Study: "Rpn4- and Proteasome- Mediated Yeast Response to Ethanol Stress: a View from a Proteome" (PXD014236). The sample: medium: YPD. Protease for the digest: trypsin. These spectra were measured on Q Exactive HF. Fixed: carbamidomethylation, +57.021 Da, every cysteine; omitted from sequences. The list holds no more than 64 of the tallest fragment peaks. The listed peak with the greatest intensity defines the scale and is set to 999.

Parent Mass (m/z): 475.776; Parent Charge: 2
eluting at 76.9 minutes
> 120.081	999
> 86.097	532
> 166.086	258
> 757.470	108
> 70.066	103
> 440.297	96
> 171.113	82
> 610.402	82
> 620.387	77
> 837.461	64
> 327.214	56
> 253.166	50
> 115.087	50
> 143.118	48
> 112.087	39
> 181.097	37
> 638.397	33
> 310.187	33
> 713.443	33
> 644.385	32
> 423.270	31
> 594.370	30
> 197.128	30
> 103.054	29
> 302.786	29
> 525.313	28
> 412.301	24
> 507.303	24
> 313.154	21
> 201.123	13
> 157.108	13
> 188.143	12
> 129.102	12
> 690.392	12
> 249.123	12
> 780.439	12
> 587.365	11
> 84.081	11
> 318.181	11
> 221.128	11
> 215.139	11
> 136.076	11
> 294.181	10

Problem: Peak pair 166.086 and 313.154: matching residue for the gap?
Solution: The difference is 147.068, which corresponds to phenylalanine (F), residue mass 147.068.

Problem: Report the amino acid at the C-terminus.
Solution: Phenylalanine, symbol F.

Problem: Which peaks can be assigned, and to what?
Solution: 70.066 = immonium P, 86.097 = immonium L/I, 112.087 = immonium R-NH3, 120.081 = immonium F, 143.118 = a2, 166.086 = y1, 171.113 = b2, 221.128 = internal-TF-CO, 249.123 = internal-TF, 313.154 = y2, 327.214 = internal-GLR, 412.301 = a4, 423.270 = b4-NH3, 440.297 = b4, 610.402 = a6, 620.387 = b6-H2O, 638.397 = b6, 780.439 = y6, 837.461 = y7

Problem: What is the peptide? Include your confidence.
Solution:
* LGLRPTFF (95%)

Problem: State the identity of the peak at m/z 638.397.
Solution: The ion b6 gives the peak at m/z 638.397; it corresponds to the first 6 residues (LGLRPT), charge 1+.